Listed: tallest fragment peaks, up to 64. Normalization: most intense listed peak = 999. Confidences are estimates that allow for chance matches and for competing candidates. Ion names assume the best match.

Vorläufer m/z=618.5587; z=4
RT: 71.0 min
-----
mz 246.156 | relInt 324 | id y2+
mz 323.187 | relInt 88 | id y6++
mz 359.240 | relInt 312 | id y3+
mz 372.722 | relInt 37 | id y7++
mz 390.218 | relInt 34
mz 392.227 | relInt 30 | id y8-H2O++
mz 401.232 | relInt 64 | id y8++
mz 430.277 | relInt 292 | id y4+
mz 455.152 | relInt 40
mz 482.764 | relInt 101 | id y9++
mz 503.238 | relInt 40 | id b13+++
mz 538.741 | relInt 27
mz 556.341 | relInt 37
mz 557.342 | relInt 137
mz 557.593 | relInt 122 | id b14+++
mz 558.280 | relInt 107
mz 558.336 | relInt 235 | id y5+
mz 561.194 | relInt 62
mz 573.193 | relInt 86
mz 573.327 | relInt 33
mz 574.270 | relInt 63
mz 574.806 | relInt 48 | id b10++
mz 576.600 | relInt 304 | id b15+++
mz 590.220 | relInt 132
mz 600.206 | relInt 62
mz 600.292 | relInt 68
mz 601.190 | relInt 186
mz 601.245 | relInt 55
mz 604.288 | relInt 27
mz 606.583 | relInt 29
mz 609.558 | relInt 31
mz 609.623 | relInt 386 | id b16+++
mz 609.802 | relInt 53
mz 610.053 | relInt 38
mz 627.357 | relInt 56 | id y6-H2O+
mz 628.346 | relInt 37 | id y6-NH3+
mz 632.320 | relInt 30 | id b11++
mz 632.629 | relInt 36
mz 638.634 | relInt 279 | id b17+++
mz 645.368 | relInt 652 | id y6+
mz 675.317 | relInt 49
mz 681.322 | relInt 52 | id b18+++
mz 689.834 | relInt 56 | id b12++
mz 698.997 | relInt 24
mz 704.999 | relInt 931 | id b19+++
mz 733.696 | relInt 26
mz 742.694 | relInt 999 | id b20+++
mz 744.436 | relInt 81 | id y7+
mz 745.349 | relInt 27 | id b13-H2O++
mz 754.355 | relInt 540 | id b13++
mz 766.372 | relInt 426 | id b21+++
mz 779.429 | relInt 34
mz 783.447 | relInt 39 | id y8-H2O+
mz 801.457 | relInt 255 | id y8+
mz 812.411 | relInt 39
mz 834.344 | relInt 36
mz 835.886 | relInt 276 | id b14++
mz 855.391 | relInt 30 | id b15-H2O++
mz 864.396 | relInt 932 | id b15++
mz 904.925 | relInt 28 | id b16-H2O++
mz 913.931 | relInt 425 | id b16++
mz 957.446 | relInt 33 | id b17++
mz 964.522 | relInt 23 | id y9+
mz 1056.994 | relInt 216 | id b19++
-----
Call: HIIENAKQDVDDEYGVSQALAR - 0.99
Elemental formula: C105H167N31O38
Mass error: -1.3 ppm
Explained intensity: 85%
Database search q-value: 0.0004
Protein's organism: Mus musculus
Neutral mass: 2470.206 Da
Stretches of unproven order: H1-V10

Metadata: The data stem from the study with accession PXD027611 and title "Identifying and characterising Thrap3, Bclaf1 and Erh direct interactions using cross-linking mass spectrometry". Sample source (organism): Mus musculus. Sample details: strain: mouse embryonic stem cells; material: nuclear extract; treatment: DSSO cross-linking; extract: anti-ARID1A immunoprecipitation, high-pH reversed-phase fractionated. Digestion: trypsin. Spectra from Orbitrap Fusion Lumos, fragmentation method CID.